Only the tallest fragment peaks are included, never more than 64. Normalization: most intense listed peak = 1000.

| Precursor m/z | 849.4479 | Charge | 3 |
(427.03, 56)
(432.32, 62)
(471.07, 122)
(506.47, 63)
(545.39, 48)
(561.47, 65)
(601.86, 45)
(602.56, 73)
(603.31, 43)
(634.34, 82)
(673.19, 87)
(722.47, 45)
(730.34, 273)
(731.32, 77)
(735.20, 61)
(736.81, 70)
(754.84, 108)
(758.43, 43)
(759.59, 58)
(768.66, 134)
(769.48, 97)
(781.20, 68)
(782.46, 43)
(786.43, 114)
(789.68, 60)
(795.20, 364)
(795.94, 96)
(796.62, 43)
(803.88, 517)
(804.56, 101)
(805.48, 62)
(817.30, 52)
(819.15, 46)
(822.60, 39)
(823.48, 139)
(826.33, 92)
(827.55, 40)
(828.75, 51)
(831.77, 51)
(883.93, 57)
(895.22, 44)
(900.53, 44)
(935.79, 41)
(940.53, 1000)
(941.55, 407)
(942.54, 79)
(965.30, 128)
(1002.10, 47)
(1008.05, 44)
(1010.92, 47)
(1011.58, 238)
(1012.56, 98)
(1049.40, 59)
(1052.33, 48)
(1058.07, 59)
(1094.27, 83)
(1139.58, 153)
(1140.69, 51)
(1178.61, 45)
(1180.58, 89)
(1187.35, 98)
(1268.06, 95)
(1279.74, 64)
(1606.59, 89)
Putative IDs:
1) VKENFYGGN(+0.98)GIVGAQAPLGAGLAWR (confidence 0.70)
2) anything else (confidence 0.30)
Peak annotations:
432.32	y3
545.39	y4
673.19	y6
730.34	y7
940.53	y9
1011.58	y10
1139.58	y11
634.34	y13++
965.30	y20++
781.20	b6
895.22	b8
1180.58	b11
1279.74	b12
1606.59	b16
803.88	b16++
1058.07	b22++
471.07	b4 or y9++
768.66	b15++ or y16++
795.20	b16-H2O++ or b16-NH3++
826.33	y17++ or y8-NH3
731.32	y7 13C
941.55	y9 13C
1012.56	y10 13C
1140.69	y11 13C

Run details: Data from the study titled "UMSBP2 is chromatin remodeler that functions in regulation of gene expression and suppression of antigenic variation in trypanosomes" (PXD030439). The sample material stems from Trypanosoma brucei. The study examines whether the Trypanosoma brucei zinc-finger protein UMSBP2 acts as a chromatin remodeler. Proteins binding UMSBP2 were captured from cell lysate on an affinity column carrying UMSBP2, eluted with high salt, separated by SDS-PAGE, and gel bands were identified by LC-MS/MS. Cell lysate passed over TbUMSBP2 affinity column; high-salt eluates separated by SDS-PAGE, bands excised and trypsin-digested; peptides analysed by LC-MS/MS on LTQ Orbitrap. Sample conditions: material: cell lysate; treatment: affinity pull-down with TbUMSBP2 bait; extract: high-salt eluate, SDS-PAGE gel band, tryptic digest. Protease: trypsin. Instrument and fragmentation method: LTQ Orbitrap, CID. Expect fragment mass errors of up to 0.5 m/z.